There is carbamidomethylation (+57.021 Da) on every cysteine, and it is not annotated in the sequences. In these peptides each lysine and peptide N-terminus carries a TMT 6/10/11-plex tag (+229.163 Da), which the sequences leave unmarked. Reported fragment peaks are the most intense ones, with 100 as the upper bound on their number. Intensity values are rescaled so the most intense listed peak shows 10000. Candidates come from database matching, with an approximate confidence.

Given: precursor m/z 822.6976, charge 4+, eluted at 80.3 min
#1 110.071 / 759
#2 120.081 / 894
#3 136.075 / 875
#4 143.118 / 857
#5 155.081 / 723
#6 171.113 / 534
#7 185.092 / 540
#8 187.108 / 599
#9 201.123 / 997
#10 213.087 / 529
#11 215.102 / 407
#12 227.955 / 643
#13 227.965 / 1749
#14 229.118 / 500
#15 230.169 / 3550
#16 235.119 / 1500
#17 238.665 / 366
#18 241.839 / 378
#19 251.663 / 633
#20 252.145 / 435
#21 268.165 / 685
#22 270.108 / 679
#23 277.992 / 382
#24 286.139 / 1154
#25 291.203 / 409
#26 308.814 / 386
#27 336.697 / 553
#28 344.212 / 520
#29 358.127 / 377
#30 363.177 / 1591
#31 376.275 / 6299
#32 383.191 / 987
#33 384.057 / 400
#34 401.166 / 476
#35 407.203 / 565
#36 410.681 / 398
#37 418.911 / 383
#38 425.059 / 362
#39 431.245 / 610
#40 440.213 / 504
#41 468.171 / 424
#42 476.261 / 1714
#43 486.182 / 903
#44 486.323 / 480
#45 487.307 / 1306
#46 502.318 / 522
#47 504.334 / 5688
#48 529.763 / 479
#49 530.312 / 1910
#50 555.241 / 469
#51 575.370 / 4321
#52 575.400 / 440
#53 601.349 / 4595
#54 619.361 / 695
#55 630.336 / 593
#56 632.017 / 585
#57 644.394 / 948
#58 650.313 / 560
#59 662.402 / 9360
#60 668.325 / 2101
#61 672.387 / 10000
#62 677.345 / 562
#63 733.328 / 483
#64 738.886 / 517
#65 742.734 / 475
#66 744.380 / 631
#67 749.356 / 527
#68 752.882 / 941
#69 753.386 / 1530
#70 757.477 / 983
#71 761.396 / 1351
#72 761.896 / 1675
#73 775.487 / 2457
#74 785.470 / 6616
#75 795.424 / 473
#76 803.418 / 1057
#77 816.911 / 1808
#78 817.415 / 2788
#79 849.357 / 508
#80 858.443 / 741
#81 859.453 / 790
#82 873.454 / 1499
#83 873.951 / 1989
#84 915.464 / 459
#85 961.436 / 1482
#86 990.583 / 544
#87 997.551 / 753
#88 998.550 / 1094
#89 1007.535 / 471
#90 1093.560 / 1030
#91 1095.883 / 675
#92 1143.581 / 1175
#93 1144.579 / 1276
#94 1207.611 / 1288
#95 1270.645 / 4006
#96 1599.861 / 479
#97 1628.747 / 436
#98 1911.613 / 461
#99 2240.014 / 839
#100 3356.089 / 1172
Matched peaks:
376.275  y1
504.334  y2
575.370  y3
662.402  y4
775.487  y5
344.212  b1
431.245  b2
530.312  b3
601.349  b4
672.387  b5
785.470  b6
997.551  b8
1270.645  b11
752.882  b13^2
816.911  b14^2
873.454  b15^2
486.323  y2-18
487.307  y2-17
644.394  y4-18
757.477  y5-18
502.318  a3
143.118  internal VA-28
155.081  internal PG
171.113  internal VA
185.092  internal PD-28
187.108  internal SV
201.123  internal LS
213.087  internal PD
215.102  internal DV
229.118  internal LD
235.119  internal PH
268.165  internal LPG
270.108  internal PDG
286.139  internal GLD
363.177  internal PHQ
383.191  internal LPDG
401.166  internal DGLD
440.213  internal PGLDG
476.261  internal PHQL
486.182  internal PDGTD
630.336  internal PHQLPG
110.071  Imm-H
230.169  intact tag
753.386  b13^2+i
817.415  b14^2+i
873.951  b15^2+i
998.550  b8+i
Ranking:
1) NSVAALPDGTDPHQLPGLDGLDVLSAQK with an M+1 precursor (0.85)
Molecular formula: C138[13C]8H238N36[15N]2O47 | Calculated monoisotopic mass: 3285.7611 Da | Matched intensity: 71% | Species: Drosophila melanogaster | Observed mass: 3286.761 Da (M+1 peak) | Stretches of unproven order: P7-D8, G9-D11, P12-H13, P16-V23

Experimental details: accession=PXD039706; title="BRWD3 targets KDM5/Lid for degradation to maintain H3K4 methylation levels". The sample was prepared from Drosophila melanogaster. The sample: material: embryos; time: 18-24 h after egg laying; extract: anti-HA immunoprecipitation; mixed conditions: BRWD3-HA IP and Oregon-R control IP, 3 replicates each. Protein digestion was performed with trypsin. Spectra were acquired by HCD fragmentation; the instrument was Orbitrap Fusion.